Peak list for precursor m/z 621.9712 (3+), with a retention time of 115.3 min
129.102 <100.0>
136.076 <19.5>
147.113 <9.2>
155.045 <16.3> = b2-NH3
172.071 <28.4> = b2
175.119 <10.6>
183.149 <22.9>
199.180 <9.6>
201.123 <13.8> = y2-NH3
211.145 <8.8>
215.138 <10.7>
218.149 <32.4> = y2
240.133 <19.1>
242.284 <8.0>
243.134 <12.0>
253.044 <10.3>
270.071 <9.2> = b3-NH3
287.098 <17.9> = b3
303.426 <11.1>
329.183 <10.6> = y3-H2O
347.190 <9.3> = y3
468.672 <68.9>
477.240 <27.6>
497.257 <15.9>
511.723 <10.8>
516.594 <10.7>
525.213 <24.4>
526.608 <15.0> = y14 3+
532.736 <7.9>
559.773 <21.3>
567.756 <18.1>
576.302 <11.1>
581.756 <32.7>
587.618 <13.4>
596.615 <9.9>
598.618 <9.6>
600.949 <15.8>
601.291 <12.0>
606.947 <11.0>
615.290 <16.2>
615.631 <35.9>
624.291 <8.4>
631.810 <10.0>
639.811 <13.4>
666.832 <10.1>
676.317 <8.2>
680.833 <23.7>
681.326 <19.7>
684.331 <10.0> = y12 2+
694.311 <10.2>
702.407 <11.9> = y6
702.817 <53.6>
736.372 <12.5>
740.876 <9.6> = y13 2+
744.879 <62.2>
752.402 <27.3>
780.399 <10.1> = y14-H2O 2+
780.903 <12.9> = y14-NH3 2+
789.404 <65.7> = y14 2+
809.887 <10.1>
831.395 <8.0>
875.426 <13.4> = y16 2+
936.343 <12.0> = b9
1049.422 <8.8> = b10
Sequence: NGDPIQTGDLLLEIEKA and a calcium ion in place of two protons (+37.947 Da), position not fixed by the fragments (confidence 90%)

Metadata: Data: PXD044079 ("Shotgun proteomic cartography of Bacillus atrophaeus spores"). The sample was taken from Bacillus atrophaeus ATCC 9372. The sample: strain: ATCC 9372; material: spores; extract: SDS-PAGE single band, trypsin digest. Protease for the digest: trypsin. Recorded on Q Exactive HF.